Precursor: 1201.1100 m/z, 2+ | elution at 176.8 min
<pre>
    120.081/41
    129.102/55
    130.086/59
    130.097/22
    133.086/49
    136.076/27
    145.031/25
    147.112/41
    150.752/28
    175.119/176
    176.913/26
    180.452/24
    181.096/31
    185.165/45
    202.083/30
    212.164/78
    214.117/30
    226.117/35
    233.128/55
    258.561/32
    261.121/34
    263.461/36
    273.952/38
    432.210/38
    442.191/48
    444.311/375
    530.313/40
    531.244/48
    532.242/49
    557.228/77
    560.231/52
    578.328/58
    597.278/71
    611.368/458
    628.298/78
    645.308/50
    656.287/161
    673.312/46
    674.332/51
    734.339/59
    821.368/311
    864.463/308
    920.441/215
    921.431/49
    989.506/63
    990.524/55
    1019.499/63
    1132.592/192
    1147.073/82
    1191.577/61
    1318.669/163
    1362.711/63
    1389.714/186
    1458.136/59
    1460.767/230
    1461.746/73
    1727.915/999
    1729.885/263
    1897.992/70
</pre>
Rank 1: VNSDSGIPGLAASVLVVSHGAYMR as its M+1 isotope - very likely, 90%
Precursor neutral mass: 2400.205 Da (M+1 peak) | Residues the ladder does not order: V1-N2, S3-G6, P8-L10, S13-V14, G20-M23
Annotation:
  1727.915 y_17
  821.368 y_7
  864.463 y_17(2+)
  1460.767 y_14
  920.441 y_8
  1132.592 y_10
  1389.714 y_13
  175.119 y_1
  1318.669 y_12
  656.287 b_7-NH3
  597.278 y_5
  1019.499 y_9
  734.339 y_6
  560.231 b_6
  673.312 b_7
  214.117 b_2
  202.083 int(NS)
  136.076 Imm-Y

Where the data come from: This sample is of Homo sapiens origin. Recorded for this sample: run type: fraction series; strain: HEK293; material: cells; dose: 250 µg peptide; fraction: 06. Digestion was done with trypsin. Fragmentation technique: HCD.